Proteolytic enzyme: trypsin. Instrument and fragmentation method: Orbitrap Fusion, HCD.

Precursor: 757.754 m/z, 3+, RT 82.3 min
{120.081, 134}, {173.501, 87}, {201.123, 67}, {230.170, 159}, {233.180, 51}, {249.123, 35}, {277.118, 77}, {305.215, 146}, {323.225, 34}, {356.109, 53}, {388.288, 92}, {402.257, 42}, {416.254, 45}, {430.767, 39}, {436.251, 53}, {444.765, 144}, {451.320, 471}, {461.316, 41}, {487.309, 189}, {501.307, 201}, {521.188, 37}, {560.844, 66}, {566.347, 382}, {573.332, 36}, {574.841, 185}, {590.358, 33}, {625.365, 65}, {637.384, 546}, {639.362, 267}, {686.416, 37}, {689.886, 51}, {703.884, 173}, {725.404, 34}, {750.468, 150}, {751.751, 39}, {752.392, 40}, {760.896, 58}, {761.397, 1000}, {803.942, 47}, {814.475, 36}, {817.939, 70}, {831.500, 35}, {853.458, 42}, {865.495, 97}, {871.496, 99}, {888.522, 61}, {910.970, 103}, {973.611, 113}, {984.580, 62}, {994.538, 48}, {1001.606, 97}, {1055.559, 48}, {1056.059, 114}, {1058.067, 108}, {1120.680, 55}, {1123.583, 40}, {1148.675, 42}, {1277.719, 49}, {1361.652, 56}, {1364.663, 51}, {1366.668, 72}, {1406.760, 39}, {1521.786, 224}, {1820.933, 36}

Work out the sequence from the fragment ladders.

Precursor at m/z 757.754 and 3+, hence neutral mass 2270.240 Da.

y ions: C-terminus first, starting mass water plus a proton (19.018):
y1 451.320: +432.302 = K(+304.21)
y2 566.347: +115.027 = D
y3 637.384: +71.037 = A
y4 750.468: +113.084 = L/I
y5 865.495: +115.027 = D
y6 994.538: +129.043 = E
y7 1123.583: +129.045 = E
Subtract the last y ion from the whole peptide (MH+): 1147.66 = a gap of unknown composition

With a proton (1.007) as the starting point, the b ladder from the N-terminus reads:
b1 461.316: +460.309 = R with the terminal +304.21
b2 590.358: +129.042 = E
b4 831.500: +241.142 = a gap (could be L/I + Q, in either order)
b5 888.522: +57.022 = G
b6 1001.606: +113.084 = L/I
b7 1148.675: +147.069 = F
b8 1277.719: +129.044 = E
b9 1406.760: +129.041 = E
b10 1521.786: +115.026 = D
b 1820.933: +299.147 = a gap (could be L/I + W, in either order)
From the last b ion to the whole peptide (MH+, less water): 432.30 = K(+304.21)

These singly charged ions give only part of the sequence: (+304.21)-RE<gap 241.142>GLFEEDLADK(+304.21). L stands for leucine or isoleucine, which have the same mass.

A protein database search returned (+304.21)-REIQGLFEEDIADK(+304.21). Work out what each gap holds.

Gap 241.142 -> IQ (241.143)
Peptide mass: 2270.240 Da (calculated).

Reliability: near certain, 99%
Fragment assignments: 120.081: imm F, 249.123: internal FE-28, 277.118: internal FE, 305.215: intact tag, 416.254: b4^2, 436.251: b5-17^2, 444.765: b5^2, 451.320: y1, 461.316: b1, 501.307: b6^2, 521.188: internal FEED, 566.347: y2, 573.332: b2-17, 574.841: b7^2, 590.358: b2, 637.384: y3, 639.362: b8^2, 686.416: b3-17, 703.884: b9^2, 750.468: y4, 751.751: prec-18^3, 752.392: b10-18^2, 761.397: b10^2, 814.475: b4-17, 817.939: b11^2, 831.500: b4, 853.458: b12^2, 865.495: y5, 871.496: b5-17, 888.522: b5, 910.970: b13^2, 973.611: a6, 984.580: b6-17, 994.538: y6, 1001.606: b6, 1120.680: a7, 1123.583: y7, 1148.675: b7, 1277.719: b8, 1406.760: b9, 1521.786: b10, 1820.933: b13